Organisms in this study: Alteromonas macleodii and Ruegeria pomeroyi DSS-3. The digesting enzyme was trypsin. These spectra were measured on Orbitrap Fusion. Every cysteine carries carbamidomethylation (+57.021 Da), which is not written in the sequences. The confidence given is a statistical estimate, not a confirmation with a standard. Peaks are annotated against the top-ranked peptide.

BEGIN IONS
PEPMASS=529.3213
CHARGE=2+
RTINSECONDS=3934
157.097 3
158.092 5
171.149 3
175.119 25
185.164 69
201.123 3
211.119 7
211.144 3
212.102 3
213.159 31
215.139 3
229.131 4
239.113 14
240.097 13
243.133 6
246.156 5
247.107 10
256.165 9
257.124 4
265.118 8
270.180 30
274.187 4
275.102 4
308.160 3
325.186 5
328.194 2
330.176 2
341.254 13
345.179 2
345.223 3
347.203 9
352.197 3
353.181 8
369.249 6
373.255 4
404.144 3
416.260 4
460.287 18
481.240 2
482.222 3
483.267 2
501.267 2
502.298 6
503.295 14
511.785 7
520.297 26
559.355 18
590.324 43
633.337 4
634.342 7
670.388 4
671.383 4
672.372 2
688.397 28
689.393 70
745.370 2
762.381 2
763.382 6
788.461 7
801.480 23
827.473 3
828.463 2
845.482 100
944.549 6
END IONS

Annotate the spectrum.
175.12: y1 +R, 246.16: y2 +A, 345.22: y3 +V, 416.26: y4 +A, 503.30: y5 +S, 590.32: y6 +S, 689.39: y7 +V, 788.46: y8 +V, 845.48: y9 +G, 944.55: y10 +V, 213.16: b2 +LV, 270.18: b3 +G, 369.25: b4 +V, 158.09: y1-NH3, 229.13: y2-NH3, 328.19: y3-NH3, 671.38: y7-H2O, 672.37: y7-NH3, 827.47: y9-H2O, 828.46: y9-NH3, 185.16: a2, 341.25: a4, 157.10: int(VG), 256.17: int(VGV)

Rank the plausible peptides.
LVGVVSSAVAR (99%)
Apparently also in the isolation window: EYEMEVVR/2 at m/z 527.75, with 274.19: y2, 373.26: y3, 502.30: y4, 633.34: y5, 762.38: y6